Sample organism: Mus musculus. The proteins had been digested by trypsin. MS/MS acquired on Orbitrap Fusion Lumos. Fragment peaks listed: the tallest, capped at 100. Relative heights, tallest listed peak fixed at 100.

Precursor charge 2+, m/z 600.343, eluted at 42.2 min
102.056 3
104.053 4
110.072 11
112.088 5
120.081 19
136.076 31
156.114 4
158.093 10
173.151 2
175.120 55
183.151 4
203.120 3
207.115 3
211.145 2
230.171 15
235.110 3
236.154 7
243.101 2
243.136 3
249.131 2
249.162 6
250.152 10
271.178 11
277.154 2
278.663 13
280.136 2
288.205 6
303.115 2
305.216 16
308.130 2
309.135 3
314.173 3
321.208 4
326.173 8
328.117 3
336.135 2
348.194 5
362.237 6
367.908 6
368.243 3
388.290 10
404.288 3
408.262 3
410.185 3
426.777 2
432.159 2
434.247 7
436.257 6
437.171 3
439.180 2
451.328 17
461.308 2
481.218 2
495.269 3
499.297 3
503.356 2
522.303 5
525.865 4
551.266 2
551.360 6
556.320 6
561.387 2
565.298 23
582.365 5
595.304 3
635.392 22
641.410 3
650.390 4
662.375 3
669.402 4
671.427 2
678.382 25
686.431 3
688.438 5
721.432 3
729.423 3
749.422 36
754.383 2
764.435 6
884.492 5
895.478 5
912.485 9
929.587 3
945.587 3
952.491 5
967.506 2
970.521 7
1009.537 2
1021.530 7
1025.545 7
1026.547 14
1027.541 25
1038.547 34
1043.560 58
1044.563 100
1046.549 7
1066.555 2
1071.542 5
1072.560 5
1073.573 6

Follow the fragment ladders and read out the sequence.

The precursor m/z of 600.343 at charge 2+ translates to a neutral mass of 1198.671 Da.

y-ion series, C-terminus onward, starting at 19.018 (water plus a proton):
y1 175.120: +156.102 = R
y2 288.205: +113.085 = L/I
y4 522.303: +234.098 = maybe A + Y, or F + S, or H + P; order not shown
y5 635.392: +113.089 = L/I
y6 764.435: +129.043 = E
MH+ exceeds the last y ion by 435.24, corresponding to M with the terminal +304.21

b fragments, read from the N-terminus, starting with one proton (1.007):
b1 436.257: +435.250 = M with the terminal +304.21
b2 565.298: +129.041 = E
b3 678.382: +113.084 = L/I
b4 749.422: +71.040 = A
b5 912.485: +163.063 = Y
Interval from the last b ion to the full peptide (MH+ less H2O): 269.18 = maybe L/I + R; order not shown

Answer: the peptide is [+304.2071]-MELAYLR, with calculated mass 1198.670 Da. These steps cannot tell L from I.

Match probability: 0.98
Interpreted peaks:
175.120,y1 +R
288.205,y2 +L
522.303,y4 +AY
635.392,y5 +L
764.435,y6 +E
436.257,b1 +[+304.2071]-M
565.298,b2 +E
678.382,b3 +L
749.422,b4 +A
912.485,b5 +Y
158.093,y1-NH3
271.178,y2-NH3
434.247,y3-NH3
408.262,a1
650.390,a3
721.432,a4
884.492,a5
314.173,internal-ELA
348.194,internal-LAY
102.056,E immonium
104.053,M immonium
112.088,R-NH3 immonium
136.076,Y immonium
305.216,intact tag